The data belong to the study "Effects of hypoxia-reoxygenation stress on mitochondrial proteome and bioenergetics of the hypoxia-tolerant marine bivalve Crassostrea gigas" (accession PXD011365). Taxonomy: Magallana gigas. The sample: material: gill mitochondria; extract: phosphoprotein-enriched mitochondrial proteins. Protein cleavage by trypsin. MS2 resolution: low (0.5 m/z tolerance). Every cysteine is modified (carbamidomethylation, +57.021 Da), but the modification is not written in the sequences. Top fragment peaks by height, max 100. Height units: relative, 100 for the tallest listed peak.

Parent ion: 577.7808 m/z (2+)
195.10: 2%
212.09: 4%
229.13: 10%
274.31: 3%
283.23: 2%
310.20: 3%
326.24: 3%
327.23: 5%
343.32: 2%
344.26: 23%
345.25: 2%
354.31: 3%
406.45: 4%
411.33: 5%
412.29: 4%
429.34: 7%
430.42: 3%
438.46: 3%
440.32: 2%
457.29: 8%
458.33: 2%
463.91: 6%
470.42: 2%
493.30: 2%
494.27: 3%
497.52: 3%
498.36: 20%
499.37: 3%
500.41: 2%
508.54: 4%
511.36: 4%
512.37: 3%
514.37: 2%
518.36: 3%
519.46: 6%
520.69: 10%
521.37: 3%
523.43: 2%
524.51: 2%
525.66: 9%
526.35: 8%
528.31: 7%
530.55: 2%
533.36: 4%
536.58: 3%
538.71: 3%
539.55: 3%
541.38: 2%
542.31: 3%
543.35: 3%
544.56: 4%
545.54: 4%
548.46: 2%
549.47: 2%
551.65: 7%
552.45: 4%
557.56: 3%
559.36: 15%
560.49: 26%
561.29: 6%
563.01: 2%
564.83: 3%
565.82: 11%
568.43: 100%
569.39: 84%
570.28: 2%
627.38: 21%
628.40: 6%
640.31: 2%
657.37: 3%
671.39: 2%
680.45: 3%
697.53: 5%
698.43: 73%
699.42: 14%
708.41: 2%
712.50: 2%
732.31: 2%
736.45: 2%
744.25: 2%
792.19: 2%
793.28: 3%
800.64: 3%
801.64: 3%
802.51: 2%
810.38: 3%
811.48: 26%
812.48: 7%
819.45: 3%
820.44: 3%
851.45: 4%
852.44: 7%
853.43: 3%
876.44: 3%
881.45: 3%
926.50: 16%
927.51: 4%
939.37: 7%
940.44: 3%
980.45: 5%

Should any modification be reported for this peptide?
No.

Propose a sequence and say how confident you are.
NNDIAESHVR
Certainty: confident

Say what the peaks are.
568.43: precursor-H2O++; 698.43: y6+; 811.48: y7+; 344.26: b3+; 627.38: y5+; 498.36: y4+; 926.50: y8+; 699.42: y6+ M+1; 520.69: y9++; 229.13: b2+; 457.29: b4+; 429.34: a4+; 812.48: y7+ M+1; 528.31: b5+; 628.40: y5+ M+1; 980.45: b9+; 411.33: y3+; 327.23: b3-NH3+; 927.51: y8+ M+1; 212.09: b2-NH3+; 511.36: b5-NH3+; 657.37: b6+; 499.37: y4+ M+1; 274.31: y2+; 680.45: y6-H2O+; 881.45: b8+; 326.24: b3-H2O+; 440.32: b4-NH3+; 458.33: b4+ M+1; 640.31: b6-NH3+

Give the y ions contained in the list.
y2, y3, y4, y5, y6, y7, y8 and y9.

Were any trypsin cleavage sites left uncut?
Zero missed sites.